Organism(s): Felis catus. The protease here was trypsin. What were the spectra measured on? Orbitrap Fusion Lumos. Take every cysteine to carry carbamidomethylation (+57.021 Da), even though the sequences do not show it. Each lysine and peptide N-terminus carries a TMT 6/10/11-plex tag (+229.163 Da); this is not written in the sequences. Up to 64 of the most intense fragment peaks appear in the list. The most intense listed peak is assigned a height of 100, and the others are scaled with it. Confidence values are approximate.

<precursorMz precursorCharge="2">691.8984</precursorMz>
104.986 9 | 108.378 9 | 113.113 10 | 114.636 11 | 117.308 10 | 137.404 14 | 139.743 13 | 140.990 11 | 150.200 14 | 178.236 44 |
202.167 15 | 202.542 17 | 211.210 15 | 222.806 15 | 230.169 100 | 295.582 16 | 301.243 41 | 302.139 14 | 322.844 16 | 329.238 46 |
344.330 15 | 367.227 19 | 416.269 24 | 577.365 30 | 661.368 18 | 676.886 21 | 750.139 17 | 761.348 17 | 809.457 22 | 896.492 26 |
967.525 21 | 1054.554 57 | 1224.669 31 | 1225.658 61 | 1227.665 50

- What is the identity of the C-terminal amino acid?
  Lysine, written K.

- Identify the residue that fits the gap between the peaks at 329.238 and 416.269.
  Gap: 87.031 | Match: serine (S) | Residue mass: 87.032

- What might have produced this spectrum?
  VSASSASTSK
Certainty: very strong, 99%

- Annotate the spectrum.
  230.169 [whole tag], 1054.554 [y9], 329.238 [b1], 301.243 [a1], 896.492 [y7], 416.269 [b2], 809.457 [y6], 967.525 [y8], 661.368 [b5]

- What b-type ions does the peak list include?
  b1, b2 and b5.